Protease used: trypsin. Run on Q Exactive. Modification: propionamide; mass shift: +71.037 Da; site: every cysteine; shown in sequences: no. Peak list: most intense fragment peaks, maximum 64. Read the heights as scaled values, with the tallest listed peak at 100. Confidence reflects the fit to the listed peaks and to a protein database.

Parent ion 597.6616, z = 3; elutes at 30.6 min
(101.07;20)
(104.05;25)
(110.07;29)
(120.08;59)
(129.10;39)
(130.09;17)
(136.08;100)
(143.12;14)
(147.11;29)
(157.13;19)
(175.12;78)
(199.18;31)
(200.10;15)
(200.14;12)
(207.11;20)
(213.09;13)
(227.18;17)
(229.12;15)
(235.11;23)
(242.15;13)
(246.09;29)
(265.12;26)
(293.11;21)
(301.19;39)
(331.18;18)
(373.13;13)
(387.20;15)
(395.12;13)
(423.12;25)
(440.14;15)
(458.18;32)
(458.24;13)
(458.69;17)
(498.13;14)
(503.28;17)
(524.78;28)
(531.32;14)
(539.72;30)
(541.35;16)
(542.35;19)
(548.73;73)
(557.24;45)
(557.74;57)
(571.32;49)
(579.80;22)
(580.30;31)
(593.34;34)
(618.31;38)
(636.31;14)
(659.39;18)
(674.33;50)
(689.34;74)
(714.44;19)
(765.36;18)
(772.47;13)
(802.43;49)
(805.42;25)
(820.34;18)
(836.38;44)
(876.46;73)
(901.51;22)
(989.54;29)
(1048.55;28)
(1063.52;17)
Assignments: imm. Q = 101.07, imm. H = 110.07, y1-H2O = 129.10, y1-NH3 = 130.09, y1 = 147.11, a2 = 199.18, b2 = 227.18, int. DEQ = 373.13, y4 = 503.28, b6 = 593.34, y5 = 618.31, y6 = 689.34, y7 = 802.43, b8 = 805.42, b9 = 876.46, b10 = 989.54
Likeliest peptide: LIAHGTPDAILADEQVK - 99%
Modified residues: none
Calculated mass: 1789.9574 Da
Precursor error: +3.1 ppm
Bond coverage: 9 of 16
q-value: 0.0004
Stretches of unproven order: A3-T6, P7-D8, E14-V16